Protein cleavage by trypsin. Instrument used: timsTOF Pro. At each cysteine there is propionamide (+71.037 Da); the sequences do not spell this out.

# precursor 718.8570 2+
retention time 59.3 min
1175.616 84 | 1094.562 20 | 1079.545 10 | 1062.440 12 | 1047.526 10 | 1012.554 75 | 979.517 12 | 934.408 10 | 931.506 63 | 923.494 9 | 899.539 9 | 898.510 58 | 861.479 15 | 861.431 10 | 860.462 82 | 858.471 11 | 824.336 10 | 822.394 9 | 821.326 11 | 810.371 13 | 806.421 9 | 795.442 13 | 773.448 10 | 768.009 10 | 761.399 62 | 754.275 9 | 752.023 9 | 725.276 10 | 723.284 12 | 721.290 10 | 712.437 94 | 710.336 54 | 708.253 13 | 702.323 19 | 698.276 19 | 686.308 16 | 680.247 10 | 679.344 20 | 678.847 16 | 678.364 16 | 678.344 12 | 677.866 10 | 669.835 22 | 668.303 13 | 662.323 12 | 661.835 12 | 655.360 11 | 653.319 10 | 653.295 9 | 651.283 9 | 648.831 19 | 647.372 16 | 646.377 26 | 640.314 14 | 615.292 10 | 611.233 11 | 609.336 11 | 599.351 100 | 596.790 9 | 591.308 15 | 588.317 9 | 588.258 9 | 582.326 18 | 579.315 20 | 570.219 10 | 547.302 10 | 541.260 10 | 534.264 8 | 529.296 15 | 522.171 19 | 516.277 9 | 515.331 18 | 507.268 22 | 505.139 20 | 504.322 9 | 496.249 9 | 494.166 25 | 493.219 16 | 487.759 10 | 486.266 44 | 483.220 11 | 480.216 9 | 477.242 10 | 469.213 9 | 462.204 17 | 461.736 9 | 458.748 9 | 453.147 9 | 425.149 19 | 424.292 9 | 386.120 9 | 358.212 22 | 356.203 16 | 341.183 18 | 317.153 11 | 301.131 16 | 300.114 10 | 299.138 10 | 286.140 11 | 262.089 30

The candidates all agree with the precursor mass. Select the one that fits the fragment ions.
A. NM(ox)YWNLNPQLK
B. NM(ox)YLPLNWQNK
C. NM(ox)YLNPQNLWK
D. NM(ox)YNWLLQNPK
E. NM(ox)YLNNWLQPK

The answer is D. Matched b and y ions by option: 10 for A, 6 for B, 6 for C, 12 for D and 6 for E.

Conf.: confident, 99%
Fragment ions:
ion	m/z
y(3)	358.212
y(4)	486.266
y(5)	599.351
y(6)	712.437
y(7)	898.510
y(8)	1012.554
y(9)	1175.616
y(9)(2+)	588.317
y(10)(2+)	661.835
b(2)	262.089
b(3)	425.149
b(5)	725.276
y(3)-NH3	341.183
y(5)-NH3	582.326
y(10)-NH3(2+)	653.319
b(4)-NH3	522.171
b(5)-NH3	708.253
b(6)-NH3	821.326
b(7)-NH3	934.408
p-NH3(2+)	710.336
int(M(ox)YNW)	611.233